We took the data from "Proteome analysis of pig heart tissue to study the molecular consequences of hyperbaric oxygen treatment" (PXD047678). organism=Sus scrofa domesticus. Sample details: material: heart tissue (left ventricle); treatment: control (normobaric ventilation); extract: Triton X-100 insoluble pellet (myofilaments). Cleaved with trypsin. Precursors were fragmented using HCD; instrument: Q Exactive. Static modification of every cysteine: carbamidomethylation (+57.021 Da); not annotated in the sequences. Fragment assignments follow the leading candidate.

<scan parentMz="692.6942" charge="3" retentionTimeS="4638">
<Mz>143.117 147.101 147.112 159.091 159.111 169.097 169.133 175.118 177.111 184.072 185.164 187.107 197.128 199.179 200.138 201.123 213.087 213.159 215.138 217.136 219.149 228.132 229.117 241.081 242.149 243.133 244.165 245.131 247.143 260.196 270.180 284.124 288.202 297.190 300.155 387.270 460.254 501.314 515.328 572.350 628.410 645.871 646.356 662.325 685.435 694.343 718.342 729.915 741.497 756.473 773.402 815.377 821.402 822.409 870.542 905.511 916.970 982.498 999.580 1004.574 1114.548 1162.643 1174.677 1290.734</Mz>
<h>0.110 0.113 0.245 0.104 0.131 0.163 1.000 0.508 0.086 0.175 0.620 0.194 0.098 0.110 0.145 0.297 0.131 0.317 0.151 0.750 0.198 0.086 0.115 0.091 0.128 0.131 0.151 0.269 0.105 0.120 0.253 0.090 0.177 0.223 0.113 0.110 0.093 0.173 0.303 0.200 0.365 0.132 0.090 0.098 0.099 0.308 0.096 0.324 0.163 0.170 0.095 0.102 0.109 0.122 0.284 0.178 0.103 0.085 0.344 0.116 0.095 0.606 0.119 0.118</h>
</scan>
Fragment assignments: [(175.118, "y1 +R"), (288.202, "y2 +I"), (387.270, "y3 +V"), (515.328, "y4 +Q"), (628.410, "y5 +L"), (741.497, "y6 +L"), (870.542, "y7 +E"), (999.580, "y8 +E"), (1162.643, "y9 +Y"), (1290.734, "y10 +K"), (645.871, "y10^2"), (729.915, "y12^2 +PA"), (245.131, "b2 +LM"), (217.136, "a2"), (284.124, "int DPA"), (297.190, "int PAK"), (460.254, "int PAKY"), (718.342, "int PAKYEE")]
Assignment: LMEEDPAKYEELLQVIR [near certain]
Modified residues: none
Molecular formula: C92H150N22O30S
Theoretical neutral mass: 2075.0609 Da
Share of listed intensity explained: 38%
Precursor neutral mass: 2075.061 Da